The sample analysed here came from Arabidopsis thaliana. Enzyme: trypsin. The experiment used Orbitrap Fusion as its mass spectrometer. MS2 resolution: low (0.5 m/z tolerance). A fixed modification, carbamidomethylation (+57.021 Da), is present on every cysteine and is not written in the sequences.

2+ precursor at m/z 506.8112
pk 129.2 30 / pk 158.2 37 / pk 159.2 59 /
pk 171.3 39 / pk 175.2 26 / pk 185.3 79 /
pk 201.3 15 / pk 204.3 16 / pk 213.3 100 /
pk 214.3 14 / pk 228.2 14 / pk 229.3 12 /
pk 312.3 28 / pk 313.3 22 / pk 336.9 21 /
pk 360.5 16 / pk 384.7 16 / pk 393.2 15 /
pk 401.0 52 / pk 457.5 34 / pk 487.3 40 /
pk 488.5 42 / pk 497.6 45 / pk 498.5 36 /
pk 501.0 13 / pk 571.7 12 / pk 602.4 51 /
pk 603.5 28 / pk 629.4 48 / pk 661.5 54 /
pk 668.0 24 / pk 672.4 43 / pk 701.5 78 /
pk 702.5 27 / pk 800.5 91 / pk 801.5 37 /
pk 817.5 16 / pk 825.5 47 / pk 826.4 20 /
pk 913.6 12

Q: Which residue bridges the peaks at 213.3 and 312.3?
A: The gap comes to 99.0. The residue that fits is valine (V), residue mass 99.1.

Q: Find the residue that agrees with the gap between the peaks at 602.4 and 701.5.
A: A residue mass of 99.1, that of valine (V), matches the observed gap of 99.1.

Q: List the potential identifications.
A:
1. VLVVDSRPK (0.99)

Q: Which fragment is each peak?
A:
- 129.2: y1-18
- 185.3: a2
- 213.3: b2
- 312.3: b3
- 401.0: y7^2
- 457.5: y8^2
- 487.3: y4
- 497.6: parent-18^2
- 602.4: y5
- 701.5: y6
- 702.5: y6 isotope
- 800.5: y7
- 801.5: y7 isotope
- 913.6: y8

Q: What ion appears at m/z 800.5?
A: The ion at m/z 800.5 is y7, corresponding to the last 7 residues (VVDSRPK), charge 1+.

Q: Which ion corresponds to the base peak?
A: m/z: 213.3 | Ion: b2 | Description: the first 2 residues (VL), charge 1+